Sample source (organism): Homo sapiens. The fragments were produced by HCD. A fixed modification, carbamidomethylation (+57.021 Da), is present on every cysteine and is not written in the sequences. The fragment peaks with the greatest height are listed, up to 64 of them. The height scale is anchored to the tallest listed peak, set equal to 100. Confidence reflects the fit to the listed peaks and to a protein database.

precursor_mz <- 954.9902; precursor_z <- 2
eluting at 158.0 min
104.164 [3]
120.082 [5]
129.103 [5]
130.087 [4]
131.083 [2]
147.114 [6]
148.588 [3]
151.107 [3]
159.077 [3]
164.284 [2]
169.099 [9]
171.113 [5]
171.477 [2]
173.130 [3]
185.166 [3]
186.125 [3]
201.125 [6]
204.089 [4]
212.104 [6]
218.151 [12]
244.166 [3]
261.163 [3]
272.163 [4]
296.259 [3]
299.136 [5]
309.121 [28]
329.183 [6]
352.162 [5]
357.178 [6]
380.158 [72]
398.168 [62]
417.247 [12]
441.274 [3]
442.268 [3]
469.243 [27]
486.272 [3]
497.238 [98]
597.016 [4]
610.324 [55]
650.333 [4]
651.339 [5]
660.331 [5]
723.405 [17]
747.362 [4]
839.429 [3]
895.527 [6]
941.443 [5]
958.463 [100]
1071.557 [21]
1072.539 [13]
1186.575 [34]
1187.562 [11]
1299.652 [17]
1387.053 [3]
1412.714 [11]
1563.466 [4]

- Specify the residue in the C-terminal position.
  The residue is lysine (K).

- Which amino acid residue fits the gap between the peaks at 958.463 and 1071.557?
  The distance between the peaks is 113.094, which fits the residue mass of leucine or isoleucine (L/I), 113.084.

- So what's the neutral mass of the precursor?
  It comes to 1907.966 Da, via (m/z − 1.00728) × 2.

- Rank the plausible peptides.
  - (pyro)-QGASAVLLDLPNSGGEAQAK | high, 99%

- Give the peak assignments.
  958.46 -> y10, 497.24 -> b6, 380.16 -> b5-H2O, 398.17 -> b5, 610.32 -> b7, 1186.58 -> y12, 309.12 -> b4-H2O, 469.24 -> a6, 1071.56 -> y11, 723.41 -> b8, 1299.65 -> y13, 417.25 -> y4, 218.15 -> y2, 147.11 -> y1, 329.18 -> y3-NH3, 212.10 -> a3, 201.13 -> y2-NH3, 660.33 -> y7, 299.14 -> int. PNS, 129.10 -> y1-H2O, 941.44 -> y10-NH3, 171.11 -> int. AV, 130.09 -> y1-NH3, 747.36 -> y8, 650.33 -> y13^2, 159.08 -> int. AS, 441.27 -> int. VLLD, 131.08 -> int. AS-CO